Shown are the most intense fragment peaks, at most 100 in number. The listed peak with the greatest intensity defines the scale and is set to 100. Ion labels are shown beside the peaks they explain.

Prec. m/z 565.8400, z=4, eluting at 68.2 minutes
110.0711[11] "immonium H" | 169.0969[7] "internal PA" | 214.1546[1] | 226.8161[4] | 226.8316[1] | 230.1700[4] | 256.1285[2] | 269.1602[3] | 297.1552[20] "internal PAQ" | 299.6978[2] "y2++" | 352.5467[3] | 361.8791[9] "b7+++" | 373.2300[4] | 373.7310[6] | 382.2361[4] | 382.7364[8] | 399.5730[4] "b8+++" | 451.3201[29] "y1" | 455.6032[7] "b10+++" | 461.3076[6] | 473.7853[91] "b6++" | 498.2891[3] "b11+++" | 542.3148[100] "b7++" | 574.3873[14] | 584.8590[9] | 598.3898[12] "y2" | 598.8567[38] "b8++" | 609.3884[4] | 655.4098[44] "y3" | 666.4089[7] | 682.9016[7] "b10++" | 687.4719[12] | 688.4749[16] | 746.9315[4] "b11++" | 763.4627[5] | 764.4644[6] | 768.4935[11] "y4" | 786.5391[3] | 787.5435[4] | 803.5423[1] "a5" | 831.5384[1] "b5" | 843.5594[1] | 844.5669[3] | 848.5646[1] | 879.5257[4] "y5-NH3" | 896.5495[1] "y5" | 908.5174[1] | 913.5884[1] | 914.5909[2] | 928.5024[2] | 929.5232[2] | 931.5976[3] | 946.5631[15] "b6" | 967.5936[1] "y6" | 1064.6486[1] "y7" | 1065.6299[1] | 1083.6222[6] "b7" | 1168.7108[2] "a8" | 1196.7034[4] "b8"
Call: [TMTpro]-RGTVIDHIPAQIGFK[TMTpro]
Match confidence: confident, 99%
Lower-ranked matches: nothing close
Modified residues: a TMTpro tag on the N-terminus and a TMTpro tag on K15 | Formula: C91[13C]14H172N24[15N]4O26 | Monoisotopic mass: 2259.3349 Da | Cleavages seen: 10 of 14 | Precursor neutral mass: 2259.331 Da

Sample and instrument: Enzyme: trypsin. Recorded on Orbitrap Fusion Lumos.